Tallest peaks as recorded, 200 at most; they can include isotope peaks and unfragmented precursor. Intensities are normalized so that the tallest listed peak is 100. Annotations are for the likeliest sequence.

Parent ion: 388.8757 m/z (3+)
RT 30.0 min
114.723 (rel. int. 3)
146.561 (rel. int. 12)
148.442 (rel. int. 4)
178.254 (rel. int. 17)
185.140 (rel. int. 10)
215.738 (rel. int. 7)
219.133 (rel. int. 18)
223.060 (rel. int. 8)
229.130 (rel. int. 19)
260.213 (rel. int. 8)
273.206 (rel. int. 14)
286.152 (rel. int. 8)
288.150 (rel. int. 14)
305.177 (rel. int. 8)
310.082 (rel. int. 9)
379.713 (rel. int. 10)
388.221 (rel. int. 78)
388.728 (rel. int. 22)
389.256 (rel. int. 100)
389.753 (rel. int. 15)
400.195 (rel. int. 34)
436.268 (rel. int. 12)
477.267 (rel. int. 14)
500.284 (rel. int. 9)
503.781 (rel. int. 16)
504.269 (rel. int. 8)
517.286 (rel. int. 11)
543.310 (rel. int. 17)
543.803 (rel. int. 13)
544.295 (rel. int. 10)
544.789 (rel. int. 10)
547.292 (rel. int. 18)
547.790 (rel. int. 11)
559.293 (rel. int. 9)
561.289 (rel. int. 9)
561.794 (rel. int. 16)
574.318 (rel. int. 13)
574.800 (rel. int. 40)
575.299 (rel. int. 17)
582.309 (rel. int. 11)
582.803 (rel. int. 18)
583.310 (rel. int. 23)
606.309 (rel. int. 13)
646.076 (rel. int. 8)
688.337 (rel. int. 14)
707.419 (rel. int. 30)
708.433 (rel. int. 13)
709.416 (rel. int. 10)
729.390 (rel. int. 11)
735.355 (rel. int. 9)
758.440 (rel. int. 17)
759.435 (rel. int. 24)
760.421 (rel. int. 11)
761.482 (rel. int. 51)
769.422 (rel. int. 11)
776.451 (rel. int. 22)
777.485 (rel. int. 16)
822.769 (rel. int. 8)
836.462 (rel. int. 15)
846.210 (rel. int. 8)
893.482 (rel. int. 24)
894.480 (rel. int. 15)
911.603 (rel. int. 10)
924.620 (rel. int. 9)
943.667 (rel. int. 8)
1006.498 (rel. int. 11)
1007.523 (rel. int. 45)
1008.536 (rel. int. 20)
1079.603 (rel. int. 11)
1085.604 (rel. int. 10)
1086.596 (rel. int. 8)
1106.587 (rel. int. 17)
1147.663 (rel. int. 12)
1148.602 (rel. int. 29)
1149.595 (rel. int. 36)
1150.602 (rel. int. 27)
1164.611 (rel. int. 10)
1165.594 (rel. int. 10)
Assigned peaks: y8^2 503.78; y9^2 +S 547.29; c6 707.42; c7 +E 836.46; c8 +G 893.48; c9 +N 1007.52; c9^2 504.27; p 1164.61; y9^2 isotope 547.79; c8 isotope 894.48
Proposed sequence: ASVYIREGNR (98%)
Modified residues: none
Molecular formula: C49H81N17O16
Error: +0.5 ppm
Organism: Homo sapiens
Measured neutral mass: 1163.605 Da

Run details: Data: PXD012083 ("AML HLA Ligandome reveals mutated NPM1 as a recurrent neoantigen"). Taxonomy: Homo sapiens. Recorded for this sample: clinical group: acute myeloid leukemia; extract: HLA-bound peptides (immunoprecipitation). The peptides under study were measured in the absence of a protease digestion step. Precursors were fragmented using EThcD.